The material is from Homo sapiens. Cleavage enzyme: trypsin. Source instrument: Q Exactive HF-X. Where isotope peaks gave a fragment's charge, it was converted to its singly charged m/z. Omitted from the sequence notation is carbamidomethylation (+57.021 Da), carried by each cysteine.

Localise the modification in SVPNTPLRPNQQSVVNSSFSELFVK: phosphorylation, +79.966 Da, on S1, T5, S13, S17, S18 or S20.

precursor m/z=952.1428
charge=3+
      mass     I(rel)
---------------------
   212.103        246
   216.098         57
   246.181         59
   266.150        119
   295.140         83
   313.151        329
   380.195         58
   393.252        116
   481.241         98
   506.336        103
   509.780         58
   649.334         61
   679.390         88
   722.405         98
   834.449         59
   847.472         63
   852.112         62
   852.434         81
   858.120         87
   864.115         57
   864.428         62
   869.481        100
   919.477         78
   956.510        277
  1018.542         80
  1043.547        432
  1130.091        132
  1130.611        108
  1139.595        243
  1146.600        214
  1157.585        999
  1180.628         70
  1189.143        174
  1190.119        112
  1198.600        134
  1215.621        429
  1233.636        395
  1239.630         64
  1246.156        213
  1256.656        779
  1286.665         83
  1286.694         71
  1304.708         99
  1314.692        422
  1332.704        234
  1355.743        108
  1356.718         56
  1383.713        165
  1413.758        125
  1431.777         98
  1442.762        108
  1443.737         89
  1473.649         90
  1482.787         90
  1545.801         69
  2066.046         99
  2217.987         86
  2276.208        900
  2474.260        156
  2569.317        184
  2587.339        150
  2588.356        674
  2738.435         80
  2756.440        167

Supporting ion data: y21++ at 1189.143, y22++ at 1246.156 and y23 at 2588.356. Fit: S1, not T5. Judged by y22++ at 1246.156, y20 at 2276.208 and y23 at 2588.356, the fit is to S1 and not to S13. Compatible with y10 at 1157.585, y11 at 1256.656 and y20 at 2276.208: S1. Not compatible: S17. The modification resides on S1; written in full, S(ph)VPNTPLRPNQQSVVNSSFSELFVK.

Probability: 99%
Ions assigned:
1157.585  y10
2276.208  y20
1256.656  y11
2588.356  y23
1043.547  y9
1314.692  b12-H3PO4
313.151  PNT internal
956.510  y8
212.103  PN internal
1139.595  y10-H2O
1246.156  y22++
1189.143  y21++
2474.260  y22-NH3
1130.091  y20-NH3++
266.150  b3-H3PO4
393.252  y3
1355.743  y12
1442.762  y13
506.336  y4
869.481  y7
2066.046  y18
722.405  y6
481.241  b5-H3PO4
679.390  PNTPLR internal
295.140  PNT-H2O internal
919.477  parent-H3PO4+++
1180.628  y21-NH3++
1239.630  y11-NH3
847.472  b8-H3PO4
246.181  y2
380.195  b4-H3PO4
216.098  NT internal